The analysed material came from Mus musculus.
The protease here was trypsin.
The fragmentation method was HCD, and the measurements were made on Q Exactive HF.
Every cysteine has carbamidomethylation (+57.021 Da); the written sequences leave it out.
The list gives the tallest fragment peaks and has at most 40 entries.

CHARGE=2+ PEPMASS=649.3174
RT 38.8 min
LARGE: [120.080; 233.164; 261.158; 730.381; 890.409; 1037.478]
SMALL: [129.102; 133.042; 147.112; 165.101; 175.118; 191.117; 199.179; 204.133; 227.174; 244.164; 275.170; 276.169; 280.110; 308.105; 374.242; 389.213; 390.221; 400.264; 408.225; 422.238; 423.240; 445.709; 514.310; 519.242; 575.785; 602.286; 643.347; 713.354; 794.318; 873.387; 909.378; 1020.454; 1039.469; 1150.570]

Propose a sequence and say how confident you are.
FLFCSENRPK
Reliability: 0.99
Other possibilities: none found

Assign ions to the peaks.
ion	m/z
imm F	120.080
y1-18	129.102
imm C(cam)	133.042
y1	147.112
a2	233.164
y2	244.164
b2	261.158
internal-FC-28	280.110
internal-FC	308.105
y3	400.264
b3	408.225
y7^2+	445.709
y4	514.310
y8^2+	519.242
y9^2+	575.785
y5	643.347
y6-17	713.354
y6	730.381
y7-17	873.387
y7	890.409
y8-17	1020.454
y8	1037.478
y9	1150.570

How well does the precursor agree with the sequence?
m/z (calc) = 649.3215; error = -6.3 ppm.

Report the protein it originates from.
High mobility group protein B2 (Hmgb2, P30681), residues 103 to 112.

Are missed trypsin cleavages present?
No missed sites.

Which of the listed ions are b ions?
b2 and b3.